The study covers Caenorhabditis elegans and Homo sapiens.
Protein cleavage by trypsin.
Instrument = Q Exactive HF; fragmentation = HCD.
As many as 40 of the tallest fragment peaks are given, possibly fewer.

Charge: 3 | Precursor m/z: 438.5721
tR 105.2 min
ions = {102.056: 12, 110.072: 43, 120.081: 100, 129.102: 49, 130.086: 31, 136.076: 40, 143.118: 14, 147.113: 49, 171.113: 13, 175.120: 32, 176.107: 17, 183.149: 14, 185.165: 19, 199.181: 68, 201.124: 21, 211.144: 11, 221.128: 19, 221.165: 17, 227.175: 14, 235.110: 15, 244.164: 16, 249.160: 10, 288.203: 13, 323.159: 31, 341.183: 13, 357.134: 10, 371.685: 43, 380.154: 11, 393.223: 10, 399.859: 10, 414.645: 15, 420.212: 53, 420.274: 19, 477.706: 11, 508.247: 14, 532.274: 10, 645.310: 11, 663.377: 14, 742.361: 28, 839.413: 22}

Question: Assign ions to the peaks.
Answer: 175.12 (y1), 393.22 (y3), 508.25 (y4), 645.31 (y5), 323.16 (y5++), 742.36 (y6), 371.69 (y6++), 839.41 (y7), 420.21 (y7++), 227.18 (b2), 199.18 (a2), 110.07 (immonium H), 120.08 (immonium F)

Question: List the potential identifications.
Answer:
1) LIFTPPHDAFR (confident, 99%)

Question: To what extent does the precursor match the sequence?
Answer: m/z calculated: 438.5715. Resulting error: +1.3 ppm.

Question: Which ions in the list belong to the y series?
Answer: y1, y3, y4, y5, y6 and y7.

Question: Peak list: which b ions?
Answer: b2.